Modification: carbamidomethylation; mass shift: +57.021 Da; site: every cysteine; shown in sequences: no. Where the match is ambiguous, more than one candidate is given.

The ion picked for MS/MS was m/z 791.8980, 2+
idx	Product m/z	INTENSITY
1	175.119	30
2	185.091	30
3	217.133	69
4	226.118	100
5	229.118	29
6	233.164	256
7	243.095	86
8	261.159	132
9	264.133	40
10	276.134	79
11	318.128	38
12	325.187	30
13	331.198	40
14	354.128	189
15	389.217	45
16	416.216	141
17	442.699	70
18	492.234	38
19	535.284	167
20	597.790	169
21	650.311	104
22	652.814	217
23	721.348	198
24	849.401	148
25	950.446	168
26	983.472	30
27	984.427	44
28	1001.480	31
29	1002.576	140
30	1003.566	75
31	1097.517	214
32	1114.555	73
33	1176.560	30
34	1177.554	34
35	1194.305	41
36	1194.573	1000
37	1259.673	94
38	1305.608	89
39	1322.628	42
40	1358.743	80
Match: LFQPFTQADATSTR
Match confidence: 99%
Modifications: none | Theoretical neutral mass: 1581.7787 Da | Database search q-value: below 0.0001 | Protein match: Sensory/regulatory protein RpfC (B9G79_09910, A0A1Z3NDD2) | Residues the ladder does not order: L1-F2, A10-T13
What each peak is: y1 = 175.119, internal QP = 226.118, a2 = 233.164, b2 = 261.159, internal FQ = 276.134, b3 = 389.217, y5 = 535.284, y11^2 = 597.790, y6 = 650.311, y12-H2O^2 = 652.814, y7 = 721.348, y8 = 849.401, y9 = 950.446, y10 = 1097.517, y11-H2O = 1176.560, y11-NH3 = 1177.554, y11 = 1194.573, y12-NH3 = 1305.608, y12 = 1322.628

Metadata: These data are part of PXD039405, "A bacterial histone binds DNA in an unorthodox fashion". The proteins had been digested by trypsin. Ion dissociation was performed by HCD.